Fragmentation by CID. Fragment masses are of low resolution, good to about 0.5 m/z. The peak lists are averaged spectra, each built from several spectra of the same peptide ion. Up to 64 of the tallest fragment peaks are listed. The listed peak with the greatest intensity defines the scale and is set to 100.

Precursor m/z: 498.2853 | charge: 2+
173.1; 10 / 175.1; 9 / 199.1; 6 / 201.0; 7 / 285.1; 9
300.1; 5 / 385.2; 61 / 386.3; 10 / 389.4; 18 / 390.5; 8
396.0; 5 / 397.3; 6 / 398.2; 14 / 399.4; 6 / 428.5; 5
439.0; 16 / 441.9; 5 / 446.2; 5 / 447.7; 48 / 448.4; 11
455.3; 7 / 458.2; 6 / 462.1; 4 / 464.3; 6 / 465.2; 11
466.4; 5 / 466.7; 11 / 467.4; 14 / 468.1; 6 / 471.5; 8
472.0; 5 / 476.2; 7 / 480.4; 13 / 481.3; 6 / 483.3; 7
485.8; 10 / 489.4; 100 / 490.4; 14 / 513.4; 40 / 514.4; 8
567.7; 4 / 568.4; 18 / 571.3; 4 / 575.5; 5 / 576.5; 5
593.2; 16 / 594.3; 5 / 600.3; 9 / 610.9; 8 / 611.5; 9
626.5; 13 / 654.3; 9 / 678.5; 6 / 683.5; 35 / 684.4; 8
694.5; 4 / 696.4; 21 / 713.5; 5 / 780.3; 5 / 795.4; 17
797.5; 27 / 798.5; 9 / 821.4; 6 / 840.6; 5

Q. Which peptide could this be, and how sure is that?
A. TPNGLQPLR
Estimated probability: 99%

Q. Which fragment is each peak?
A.
175.1  y1
385.2  y3
513.4  y4
626.5  y5
683.5  y6
797.5  y7
447.7  y8^2+
199.1  b2
483.3  b5
611.5  b6
285.1  a3
455.3  a5
489.4  parent-18^2+
386.3  y3 iso1
514.4  y4 iso1
684.4  y6 iso1
798.5  y7 iso1

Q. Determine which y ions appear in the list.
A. y1, y3, y4, y5, y6, y7 and y8.